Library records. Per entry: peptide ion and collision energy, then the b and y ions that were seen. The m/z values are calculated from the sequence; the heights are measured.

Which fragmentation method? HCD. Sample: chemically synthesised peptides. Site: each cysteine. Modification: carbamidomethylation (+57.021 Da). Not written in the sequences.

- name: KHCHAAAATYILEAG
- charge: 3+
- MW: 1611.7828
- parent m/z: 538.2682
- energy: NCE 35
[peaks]
147.076  444 y2
266.161  21 b2
276.119  42 y3
353.166  42 b6^2
388.685  64 b7^2
424.203  185 b8^2
474.727  563 b9^2
556.259  999 b10^2
563.251  31 b4
612.801  544 b11^2
634.288  28 b5
669.343  125 b12^2
705.325  49 b6
733.864  25 b13^2
776.362  66 b7
847.399  60 b8
948.447  122 b9
1111.510  187 b10
1224.594  49 b11
$$$$

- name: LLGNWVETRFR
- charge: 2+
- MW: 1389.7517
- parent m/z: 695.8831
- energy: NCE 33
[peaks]
175.119  915 y1
227.175  496 b2
284.197  167 b3
322.187  248 y2
398.240  244 b4
404.227  55 y6^2
478.288  56 y3
497.267  265 y7^2
554.288  175 y8^2
579.336  575 y4
582.799  999 y9^2
584.319  111 b5
639.341  694 y10^2
683.388  55 b6
708.379  220 y5
807.447  267 y6
812.430  60 b7
993.526  136 y7
1069.579  211 b9
1164.591  274 y9
1216.647  149 b10
$$$$

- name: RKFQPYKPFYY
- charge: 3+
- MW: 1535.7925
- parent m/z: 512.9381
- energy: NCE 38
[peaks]
143.105  15 b2^2
182.081  999 y1
216.640  63 b3^2
280.669  44 b4^2
285.203  116 b2
329.195  74 b5^2
345.145  307 y2
410.727  133 b6^2
432.272  121 b3
474.774  136 b7^2
489.242  27 y7^2
523.301  141 b8^2
560.330  569 b4
589.266  249 y4
596.835  82 b9^2
657.383  55 b5
678.367  58 b10^2
717.361  102 y5
820.446  405 b6
880.424  22 y6
948.541  253 b7
977.477  46 y7
$$$$

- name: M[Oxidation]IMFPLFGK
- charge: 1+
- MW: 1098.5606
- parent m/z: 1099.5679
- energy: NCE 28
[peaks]
351.203  137 y3
392.167  240 b3
539.236  219 b4
561.340  999 y5
708.408  280 y6
749.372  196 b6
$$$$

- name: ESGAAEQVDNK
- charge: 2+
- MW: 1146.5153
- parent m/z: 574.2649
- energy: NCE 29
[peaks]
147.113  228 y1
217.082  135 b2
261.156  349 y2
274.103  126 b3
345.140  53 b4
376.183  429 y3
402.198  30 y7^2
437.717  308 y8^2
466.228  40 y9^2
475.251  392 y4
509.744  41 y10^2
603.310  536 y5
732.352  854 y6
803.389  999 y7
874.427  225 y8
931.448  450 y9
1018.480  34 y10
$$$$

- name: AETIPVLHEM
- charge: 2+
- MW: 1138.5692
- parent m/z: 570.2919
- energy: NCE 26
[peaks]
150.058  4 y1
201.087  143 b2
302.135  271 b3
363.186  90 y6^2
415.219  53 b4
416.160  69 y3
419.728  10 y7^2
529.244  41 y4
534.773  5 y9^2
628.312  14 y5
725.365  999 y6
838.449  65 y7
939.497  161 y8
1068.539  4 y9
$$$$

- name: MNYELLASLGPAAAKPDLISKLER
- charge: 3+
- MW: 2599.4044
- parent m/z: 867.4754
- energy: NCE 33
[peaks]
175.119  142 y1
246.091  710 b2
304.162  20 y2
409.154  285 b3
417.246  47 y3
535.814  84 y9^2
538.197  244 b4
545.341  23 y4
599.861  76 y10^2
632.373  113 y5
635.380  27 y11^2
651.281  100 b5
670.898  38 y12^2
706.417  16 y13^2
745.457  51 y6
754.943  334 y14^2
764.365  44 b6
783.454  676 y15^2
839.996  255 y16^2
858.541  179 y7
883.512  547 y17^2
919.031  787 y18^2
973.568  35 y8
975.573  515 y19^2
1032.115  269 y20^2
1070.620  999 y9
1096.636  147 y21^2
1178.168  108 y22^2
1198.715  193 y10
1235.189  28 y23^2
1269.753  234 y11
1340.790  98 y12
1411.827  33 y13
1508.880  131 y14
1565.901  133 y15
1678.985  22 y16
1766.017  19 y17
$$$$

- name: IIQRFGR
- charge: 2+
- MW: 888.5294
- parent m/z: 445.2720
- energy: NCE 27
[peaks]
175.119  929 y1
227.175  999 b2
232.140  197 y2
268.159  124 y4^2
332.188  482 y5^2
355.234  152 b3
379.209  780 y3
388.730  915 y6^2
511.335  373 b4
535.310  198 y4
658.404  82 b5
663.369  654 y5
715.425  701 b6
776.453  175 y6
$$$$

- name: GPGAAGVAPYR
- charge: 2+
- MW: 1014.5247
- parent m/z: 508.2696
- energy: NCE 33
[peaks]
155.081  343 b2
175.119  206 y1
212.103  421 b3
283.140  433 b4
338.182  35 y2
354.177  246 b5
402.722  10 y8^2
411.199  67 b6
435.235  248 y3
479.759  191 y10^2
506.272  462 y4
510.267  54 b7
581.304  19 b8
605.341  194 y5
662.362  999 y6
733.399  920 y7
804.436  165 y8
861.458  440 y9
$$$$

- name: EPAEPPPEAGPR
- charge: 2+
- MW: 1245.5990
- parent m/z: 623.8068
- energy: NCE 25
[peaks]
227.103  16 b2
298.140  34 b3
329.193  16 y3
362.193  26 y7^2
400.230  20 y4
410.719  764 y8^2
427.182  130 b4
475.241  7 y9^2
559.285  27 y11^2
626.326  44 y6
723.378  133 y7
820.431  999 y8
949.474  32 y9
1020.511  33 y10
$$$$

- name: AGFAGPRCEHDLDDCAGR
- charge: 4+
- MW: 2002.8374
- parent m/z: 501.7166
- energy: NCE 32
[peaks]
129.066  118 b2
175.119  112 y1
232.140  89 y2
276.134  78 b3
303.178  128 y3
463.208  178 y4
529.720  47 y9^2
534.225  16 y13^3
542.243  14 b10^2
553.232  206 y14^3
576.911  433 y15^3
578.235  162 y5
599.757  27 b11^2
625.934  461 y16^3
644.941  999 y17^3
693.262  238 y6
713.812  18 b13^2
752.307  12 y12^2
771.326  54 b14^2
800.833  37 y13^2
806.346  219 y7
829.344  137 y14^2
851.341  13 b15^2
864.862  125 y15^2
921.373  163 y8
1058.432  17 y9
$$$$

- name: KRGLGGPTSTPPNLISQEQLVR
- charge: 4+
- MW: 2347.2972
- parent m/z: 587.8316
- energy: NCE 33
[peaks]
175.119  357 y1
258.169  6 y4^2
274.187  110 y2
285.203  7 b2
322.690  4 y5^2
333.706  25 b7^2
351.533  29 b11^3
383.884  12 b12^3
384.230  39 b8^2
386.719  9 y6^2
387.271  101 y3
421.898  24 b13^3
427.746  29 b9^2
430.235  35 y7^2
459.593  67 b14^3
478.270  308 b10^2
486.777  13 y8^2
512.330  12 b5
515.330  219 y4
526.298  18 b16^3
526.796  99 b11^2
569.352  29 b6
575.322  69 b12^2
600.341  9 y10^2
632.344  999 b13^2
644.373  237 y5
648.867  10 y11^2
688.886  512 b14^2
697.394  34 y12^2
745.428  52 b15^2
772.431  147 y6
788.944  14 b16^2
852.973  9 b17^2
854.484  9 b9
859.463  750 y7
955.532  107 b10
972.547  106 y8
981.524  13 b19^2
1085.631  14 y9
$$$$